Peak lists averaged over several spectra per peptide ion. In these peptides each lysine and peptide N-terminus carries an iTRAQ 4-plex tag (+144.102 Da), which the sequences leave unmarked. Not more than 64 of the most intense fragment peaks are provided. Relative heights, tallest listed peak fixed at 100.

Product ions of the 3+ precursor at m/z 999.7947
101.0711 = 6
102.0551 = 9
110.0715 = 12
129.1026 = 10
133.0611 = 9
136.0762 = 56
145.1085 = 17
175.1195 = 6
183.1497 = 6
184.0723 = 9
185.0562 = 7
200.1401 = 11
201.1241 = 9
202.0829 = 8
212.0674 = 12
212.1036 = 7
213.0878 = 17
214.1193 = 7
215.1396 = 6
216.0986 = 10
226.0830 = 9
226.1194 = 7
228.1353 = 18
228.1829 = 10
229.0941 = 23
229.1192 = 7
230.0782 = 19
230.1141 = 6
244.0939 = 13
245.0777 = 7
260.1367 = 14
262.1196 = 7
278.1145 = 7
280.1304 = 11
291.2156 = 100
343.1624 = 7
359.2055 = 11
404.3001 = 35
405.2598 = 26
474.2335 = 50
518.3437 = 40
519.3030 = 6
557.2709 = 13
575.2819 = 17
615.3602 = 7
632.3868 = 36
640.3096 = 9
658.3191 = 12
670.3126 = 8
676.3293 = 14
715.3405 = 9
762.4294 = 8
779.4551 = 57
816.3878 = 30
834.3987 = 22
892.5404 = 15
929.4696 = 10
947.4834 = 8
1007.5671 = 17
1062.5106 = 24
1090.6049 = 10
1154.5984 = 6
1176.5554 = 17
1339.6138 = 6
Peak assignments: 102.0551 [imm. E], 136.0762 [imm. Y], 145.1085 [tag ion], 200.1401 [NL-28 internal], 201.1241 [LD-28 internal], 202.0829 [DN-28 internal], 215.1396 [TL internal], 216.0986 [NE-28 internal], 226.0830 [NE-18 internal], 228.1353 [NL internal], 229.0941 [NN internal], 229.1192 [LD internal], 230.0782 [DN internal], 244.0939 [NE internal], 260.1367 [b1], 262.1196 [FN internal], 278.1145 [NY internal], 291.2156 [y1], 343.1624 [LDN internal], 359.2055 [b2], 404.3001 [y2], 474.2335 [b3], 518.3437 [y3], 557.2709 [b4-18], 575.2819 [b4], 615.3602 [y4-17], 632.3868 [y4], 658.3191 [b5-18], 676.3293 [b5], 715.3405 [b6-18], 762.4294 [y5-17], 779.4551 [y5], 816.3878 [b7-18], 834.3987 [b7], 892.5404 [y6], 929.4696 [b8-18], 947.4834 [b8], 1007.5671 [y7], 1062.5106 [b9], 1090.6049 [y8-64], 1154.5984 [y8], 1176.5554 [b10], 1339.6138 [b11]
Call: DVDTTGTLDNYGM(ox)GNEM(ox)DIFNNLK
How sure: very high
Lower-ranked matches: n/a
Chemical formula: C120[13C]6H197N31[15N]2O47S2
Bond coverage: 18 of 23
Stretches of unproven order: G6-T7, G12-E16

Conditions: Sample from Plasmodium falciparum. Tandem mass spectra were obtained by HCD.